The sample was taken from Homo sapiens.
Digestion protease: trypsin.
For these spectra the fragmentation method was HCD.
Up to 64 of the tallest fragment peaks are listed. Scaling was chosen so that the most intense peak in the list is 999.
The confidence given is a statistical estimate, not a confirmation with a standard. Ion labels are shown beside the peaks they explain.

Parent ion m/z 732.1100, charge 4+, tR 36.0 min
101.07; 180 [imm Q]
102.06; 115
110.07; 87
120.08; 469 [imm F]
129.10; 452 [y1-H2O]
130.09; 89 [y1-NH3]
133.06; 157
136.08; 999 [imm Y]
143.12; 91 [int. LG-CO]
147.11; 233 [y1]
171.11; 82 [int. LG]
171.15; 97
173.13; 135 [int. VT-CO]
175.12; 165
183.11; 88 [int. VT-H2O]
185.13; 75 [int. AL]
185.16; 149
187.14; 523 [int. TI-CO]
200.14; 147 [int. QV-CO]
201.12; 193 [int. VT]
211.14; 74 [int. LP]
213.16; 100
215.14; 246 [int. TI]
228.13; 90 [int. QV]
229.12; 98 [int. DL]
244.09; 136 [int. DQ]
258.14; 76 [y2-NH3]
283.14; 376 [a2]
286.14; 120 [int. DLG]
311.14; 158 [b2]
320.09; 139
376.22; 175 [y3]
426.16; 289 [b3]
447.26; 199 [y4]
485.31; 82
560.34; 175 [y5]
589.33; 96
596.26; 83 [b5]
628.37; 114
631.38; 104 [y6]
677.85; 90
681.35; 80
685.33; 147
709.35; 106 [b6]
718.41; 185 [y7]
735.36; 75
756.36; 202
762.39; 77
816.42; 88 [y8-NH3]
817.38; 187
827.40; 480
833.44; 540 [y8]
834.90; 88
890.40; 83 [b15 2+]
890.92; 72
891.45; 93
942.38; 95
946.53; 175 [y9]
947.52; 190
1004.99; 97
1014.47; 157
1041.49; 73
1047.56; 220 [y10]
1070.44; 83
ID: YFDLGLPN(deam)RDQTDDQVTIDSALATQK
How sure: very low
Could also be: YFDLGLPNRDQ(deam)TDDQVTIDSALATQK, very low; YFDLGLPNRDQTDDQ(deam)VTIDSALATQK, very low; YFDLGLPNRDQTDDQVTIDSALATQK via the M+1 peak, very low
Protein: Isocitrate dehydrogenase [NADP], mitochondrial (IDH2, P48735)
Location: 81-106
Species: Homo sapiens